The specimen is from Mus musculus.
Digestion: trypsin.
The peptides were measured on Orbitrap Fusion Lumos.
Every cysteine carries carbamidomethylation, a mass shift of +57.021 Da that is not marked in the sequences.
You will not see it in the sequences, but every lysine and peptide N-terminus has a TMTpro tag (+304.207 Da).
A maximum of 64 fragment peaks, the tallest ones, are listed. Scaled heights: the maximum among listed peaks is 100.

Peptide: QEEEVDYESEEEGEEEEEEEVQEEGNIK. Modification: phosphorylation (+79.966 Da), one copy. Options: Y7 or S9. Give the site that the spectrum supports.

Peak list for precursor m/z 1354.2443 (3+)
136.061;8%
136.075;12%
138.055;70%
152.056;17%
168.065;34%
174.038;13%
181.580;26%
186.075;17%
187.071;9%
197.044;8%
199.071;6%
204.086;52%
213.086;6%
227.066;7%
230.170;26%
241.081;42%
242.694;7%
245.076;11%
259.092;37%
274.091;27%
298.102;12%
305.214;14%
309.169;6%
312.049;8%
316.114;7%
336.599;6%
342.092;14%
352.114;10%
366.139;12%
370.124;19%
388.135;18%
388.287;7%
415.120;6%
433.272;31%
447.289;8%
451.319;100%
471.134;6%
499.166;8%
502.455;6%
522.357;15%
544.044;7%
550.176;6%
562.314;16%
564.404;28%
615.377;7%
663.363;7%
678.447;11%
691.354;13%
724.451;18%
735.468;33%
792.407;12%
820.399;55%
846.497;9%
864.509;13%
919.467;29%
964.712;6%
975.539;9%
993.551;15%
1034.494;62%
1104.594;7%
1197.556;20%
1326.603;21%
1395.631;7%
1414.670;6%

Placement on S9 fits b7 at 1197.556 and b8 at 1326.603; placement on Y7 does not. The site turns out to be S9: QEEEVDYES(ph)EEEGEEEEEEEVQEEGNIK.

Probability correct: 99%
Assignments: 136.075 -> imm Y; 187.071 -> int EG; 241.081 -> int EE-H2O; 259.092 -> int EE; 298.102 -> int EEG-H2O; 305.214 -> tag ion; 316.114 -> int EEG; 370.124 -> int EEE-H2O; 388.135 -> int EEE; 433.272 -> b1; 451.319 -> y1; 562.314 -> b2; 564.404 -> y2; 663.363 -> a3; 678.447 -> y3; 691.354 -> b3; 735.468 -> y4; 792.407 -> a4; 820.399 -> b4; 846.497 -> y5-H2O; 864.509 -> y5; 919.467 -> b5; 975.539 -> y6-H2O; 993.551 -> y6; 1034.494 -> b6; 1104.594 -> y7-NH3; 1197.556 -> b7; 1326.603 -> b8; 1395.631 -> b9-H3PO4